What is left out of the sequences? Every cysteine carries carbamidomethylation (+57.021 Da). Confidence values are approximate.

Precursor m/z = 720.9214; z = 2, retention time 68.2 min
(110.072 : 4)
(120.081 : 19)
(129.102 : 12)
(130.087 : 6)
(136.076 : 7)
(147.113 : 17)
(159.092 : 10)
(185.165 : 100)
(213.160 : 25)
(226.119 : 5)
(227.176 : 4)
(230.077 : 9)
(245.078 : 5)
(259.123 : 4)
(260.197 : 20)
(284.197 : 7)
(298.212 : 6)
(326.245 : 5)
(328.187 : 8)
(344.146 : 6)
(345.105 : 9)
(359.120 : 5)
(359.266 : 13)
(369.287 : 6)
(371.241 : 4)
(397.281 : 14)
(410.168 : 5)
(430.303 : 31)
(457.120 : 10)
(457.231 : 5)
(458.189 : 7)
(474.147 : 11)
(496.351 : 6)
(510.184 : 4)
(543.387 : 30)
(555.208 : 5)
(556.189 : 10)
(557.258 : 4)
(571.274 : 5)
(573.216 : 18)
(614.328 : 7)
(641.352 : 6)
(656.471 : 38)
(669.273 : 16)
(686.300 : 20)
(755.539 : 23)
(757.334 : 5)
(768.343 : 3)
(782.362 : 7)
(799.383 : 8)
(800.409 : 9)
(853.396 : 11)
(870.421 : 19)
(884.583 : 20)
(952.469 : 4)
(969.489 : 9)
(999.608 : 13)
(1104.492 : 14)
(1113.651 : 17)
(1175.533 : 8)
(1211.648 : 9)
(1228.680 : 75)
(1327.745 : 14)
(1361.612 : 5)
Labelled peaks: 147.113 y1, 260.197 y2, 359.266 y3, 430.303 y4, 543.387 y5, 656.471 y6, 755.539 y7, 884.583 y8, 999.608 y9, 1113.651 y10, 1228.680 y11, 1327.745 y12, 213.160 b2, 328.187 b3, 557.258 b5, 686.300 b6, 129.102 y1-H2O, 130.087 y1-NH3, 1211.648 y11-NH3, 669.273 b6-NH3, 768.343 b7-NH3, 185.165 a2, 227.176 int LL, 230.077 int DN, 245.078 int DE, 284.197 int LAV, 298.212 int LLA, 326.245 int VLL, 344.146 int DEV, 345.105 int DND, 359.120 int NDE, 397.281 int VLLA, 457.231 int DEVL, 458.189 int NDEV, 474.147 int DNDE
Peptide matches:
#1 IVDNDEVLLAVLK | 99%
Molecular formula: C65H113N15O21
Theoretical neutral mass: 1439.8235 Da
Bond coverage: 12 of 12
Protein match: Cyclic nucleotide-binding domain protein (FUT82_03975, A0A0B7GWG4)
Residues: 228-240
Order not shown by the fragments: none
Probable co-eluting peptide: ETNTMPQWAGSCWYYLR [z=3] - 614.328 y4, 800.409 y5, 1104.492 y8, 1175.533 y9, 1361.612 y10

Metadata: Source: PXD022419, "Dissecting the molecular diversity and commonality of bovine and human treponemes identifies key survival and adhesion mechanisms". Recorded for this sample: organism: Treponema phagedenis; material: cell pellet. Peptides were generated by digestion with trypsin. Analysis was carried out on Q Exactive.